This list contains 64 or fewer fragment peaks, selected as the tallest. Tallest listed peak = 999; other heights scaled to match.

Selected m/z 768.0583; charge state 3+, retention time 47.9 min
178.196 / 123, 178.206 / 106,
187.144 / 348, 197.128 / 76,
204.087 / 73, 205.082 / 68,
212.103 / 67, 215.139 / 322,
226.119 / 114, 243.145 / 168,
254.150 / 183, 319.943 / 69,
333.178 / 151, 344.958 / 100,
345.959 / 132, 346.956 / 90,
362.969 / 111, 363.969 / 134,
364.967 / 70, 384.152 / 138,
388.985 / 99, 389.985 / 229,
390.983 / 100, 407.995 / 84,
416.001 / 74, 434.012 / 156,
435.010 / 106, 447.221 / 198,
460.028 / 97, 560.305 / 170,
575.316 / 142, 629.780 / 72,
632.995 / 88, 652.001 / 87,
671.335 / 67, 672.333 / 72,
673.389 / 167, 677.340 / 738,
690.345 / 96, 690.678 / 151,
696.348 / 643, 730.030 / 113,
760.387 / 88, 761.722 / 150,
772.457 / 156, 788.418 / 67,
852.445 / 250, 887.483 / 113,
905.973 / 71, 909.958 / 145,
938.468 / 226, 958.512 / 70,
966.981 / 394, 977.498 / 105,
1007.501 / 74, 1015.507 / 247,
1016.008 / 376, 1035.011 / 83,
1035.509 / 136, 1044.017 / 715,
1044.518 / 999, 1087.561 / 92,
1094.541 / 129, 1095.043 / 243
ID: LTGNLFNKGDNLDLYLYISE - 0.90
Modified residues: none | Intensity explained: 27% | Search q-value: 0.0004 | From protein: Uncharacterized protein (LOC112282966, A9SC51) | Organism: Physcomitrium patens | Residues whose order the peaks leave open: N4-L12, D13-E20
Annotation: 187.144 [a2], 197.128 [b2-H2O], 215.139 [b2], 254.150 [b3-H2O], 1007.501 [y17-NH3++], 1015.507 [y8], 1016.008 [y17++], 1035.509 [y18-H2O++], 1044.518 [y18++], 1095.043 [y19++]
Likely also present: LTGPGGDGASTTAKEADVLLNKAD, charge 3, m/z 767.72; its peaks: 205.082 [y2], 333.178 [y3], 447.221 [y4], 560.305 [y5], 673.389 [y6], 772.457 [y7], 887.483 [y8], 1087.561 [y10]

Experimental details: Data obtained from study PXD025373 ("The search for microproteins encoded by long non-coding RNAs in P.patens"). Material from Physcomitrium patens was analysed. Experimental condition: material: gametophore; extract: endogenous peptides. The experiment did not involve protease digestion of the sample. The instrument in this experiment was Q Exactive HF; ions were fragmented by HCD.